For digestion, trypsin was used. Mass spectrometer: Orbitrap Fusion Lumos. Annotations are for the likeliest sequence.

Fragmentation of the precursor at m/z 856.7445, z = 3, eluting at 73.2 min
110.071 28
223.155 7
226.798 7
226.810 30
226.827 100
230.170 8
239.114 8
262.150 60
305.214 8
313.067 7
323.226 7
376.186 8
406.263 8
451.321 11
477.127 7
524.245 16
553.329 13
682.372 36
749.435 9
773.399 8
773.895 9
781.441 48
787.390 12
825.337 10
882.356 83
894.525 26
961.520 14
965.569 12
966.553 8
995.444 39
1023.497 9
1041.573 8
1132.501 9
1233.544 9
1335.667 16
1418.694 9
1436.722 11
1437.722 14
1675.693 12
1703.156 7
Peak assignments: 262.150 [y(2)]; 524.245 [y(4)]; 825.337 [y(7)]; 882.356 [y(8)]; 995.444 [y(9)]; 1132.501 [y(10)]; 1233.544 [y(11)]; 406.263 [b(1)]; 553.329 [b(2)]; 682.372 [b(3)]; 781.441 [b(4)]; 894.525 [b(5)]; 965.569 [b(6)]; 1335.667 [b(10)]; 1436.722 [b(11)]; 787.390 [b(12)^2]; 239.114 [int TH]; 376.186 [int FEV]; 110.071 [imm H]; 305.214 [intact tag]; 1437.722 [b(11) isotope]
Interpretation: [+304.2071]-TFEVLATN[-17.0265]GDTHLGGEDFDSR, probability 70%; or other, probability 30%
Measured neutral mass: 2567.212 Da